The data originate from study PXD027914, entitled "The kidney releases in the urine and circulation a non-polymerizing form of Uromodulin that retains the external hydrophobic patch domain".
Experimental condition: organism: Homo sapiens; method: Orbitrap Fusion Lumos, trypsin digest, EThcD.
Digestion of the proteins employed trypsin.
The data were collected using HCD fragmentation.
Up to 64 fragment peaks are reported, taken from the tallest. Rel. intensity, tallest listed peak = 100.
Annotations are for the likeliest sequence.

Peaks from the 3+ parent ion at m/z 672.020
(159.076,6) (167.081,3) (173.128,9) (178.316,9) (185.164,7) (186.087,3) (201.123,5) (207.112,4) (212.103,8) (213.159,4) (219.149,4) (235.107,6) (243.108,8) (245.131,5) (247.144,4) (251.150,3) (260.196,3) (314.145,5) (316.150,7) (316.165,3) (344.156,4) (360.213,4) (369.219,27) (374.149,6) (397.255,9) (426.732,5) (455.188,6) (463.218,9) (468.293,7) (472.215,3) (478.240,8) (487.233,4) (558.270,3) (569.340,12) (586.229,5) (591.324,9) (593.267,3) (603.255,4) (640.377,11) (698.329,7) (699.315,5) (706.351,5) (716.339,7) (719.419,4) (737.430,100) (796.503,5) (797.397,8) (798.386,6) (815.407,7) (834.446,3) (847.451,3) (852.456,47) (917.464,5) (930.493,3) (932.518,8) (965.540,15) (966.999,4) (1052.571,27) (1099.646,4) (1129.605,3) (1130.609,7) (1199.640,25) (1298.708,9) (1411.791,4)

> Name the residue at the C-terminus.
K, lysine.

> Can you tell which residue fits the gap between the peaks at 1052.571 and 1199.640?
Measured gap 147.069 versus residue mass 147.068: a match to phenylalanine (F).

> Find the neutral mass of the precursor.
Applying (m/z − 1.00728) × 3 yields 2013.038 Da.

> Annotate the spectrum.
737.430 y7, 852.456 y8, 1052.571 y10, 369.219 y7^2, 1199.640 y11, 965.540 y9, 569.340 y5, 640.377 y6, 397.255 y3, 463.218 int FSID, 591.324 y11-18^2, 1298.708 y12, 173.128 int SI-28, 212.103 b3-18, 478.240 int PATAH, 797.397 b8-18, 243.108 int NQ, 468.293 y4, 815.407 b8, 698.329 b7-18, 716.339 b7, 185.164 int LV-28, 316.150 int SID, 798.386 b8-17, 374.149 int NQM, 235.107 int FS, 455.188 b5-17, 159.076 b2, 699.315 b7-17, 201.123 int SI, 314.145 int ANQ, 245.131 int ML, 426.732 y8^2, 586.229 b6-17, 1411.791 y13, 213.159 int LV, 360.213 y7-18^2, 487.233 int NQML, 603.255 b6, 219.149 int VF-28, 344.156 b4, 247.144 int VF, 207.112 int FS-28, 719.419 y7-18, 834.446 y8-18, 472.215 b5, 260.196 y2, 251.150 int HL, 186.087 int AN

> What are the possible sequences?
GTANQMLVFSIDPATAHLK (prob. 99%)

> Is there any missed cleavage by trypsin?
None.